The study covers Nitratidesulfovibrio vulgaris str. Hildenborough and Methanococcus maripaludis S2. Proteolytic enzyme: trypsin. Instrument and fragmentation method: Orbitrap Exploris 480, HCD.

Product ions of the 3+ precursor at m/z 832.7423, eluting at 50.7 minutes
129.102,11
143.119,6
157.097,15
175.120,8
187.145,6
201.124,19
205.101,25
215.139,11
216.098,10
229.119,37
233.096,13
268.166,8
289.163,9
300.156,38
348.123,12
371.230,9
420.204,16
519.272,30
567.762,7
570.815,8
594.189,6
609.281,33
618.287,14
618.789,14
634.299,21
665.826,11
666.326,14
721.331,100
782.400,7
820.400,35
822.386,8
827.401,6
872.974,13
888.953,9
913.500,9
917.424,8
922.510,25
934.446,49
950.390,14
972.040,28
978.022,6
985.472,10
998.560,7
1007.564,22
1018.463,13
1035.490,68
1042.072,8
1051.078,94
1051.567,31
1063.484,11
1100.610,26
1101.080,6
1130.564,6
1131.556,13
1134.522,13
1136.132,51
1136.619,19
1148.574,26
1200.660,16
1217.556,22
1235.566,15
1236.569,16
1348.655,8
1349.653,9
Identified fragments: 175.120 y1 +R, 289.163 y2 +N, 420.204 y3 +M, 519.272 y4 +V, 634.299 y5 +D, 721.331 y6 +S, 820.400 y7 +V, 934.446 y8 +N, 1035.490 y9 +T, 1148.574 y10 +L, 233.096 b2 +TM, 348.123 b3 +D, 594.189 b5 +MD, 950.390 b8 +KVE, 1063.484 b9 +L, 1134.522 b10 +A, 567.762 b10++, 1235.566 b11 +T, 618.287 b11++, 1348.655 b12 +L, 917.424 y8-NH3, 1018.463 y9-NH3, 1130.564 y10-H2O, 1131.556 y10-NH3, 1217.556 b11-H2O, 609.281 b11-H2O++, 665.826 b12-H2O++, 205.101 a2, 187.145 internal TL-CO, 201.124 internal VE-CO, 215.139 internal TL, 216.098 internal TN, 229.119 internal VE, 618.789 b11++ M+1, 666.326 b12-H2O++ M+1, 1236.569 b11 M+1, 1349.653 b12 M+1
Likeliest peptide: TMDMDKVELATLLTNVSDVMNR (almost certain, 99%)
PTMs: none; Formula: C103H178N28O37S3; Monoisotopic mass: 2495.2070 Da; Mass error: -0.8 ppm; Cleavages seen: 17 of 21; Protein match: Methyl-accepting chemotaxis protein (MMP0487, Q6LZY6); Taxon: Methanococcus maripaludis; Measured neutral mass: 2495.205 Da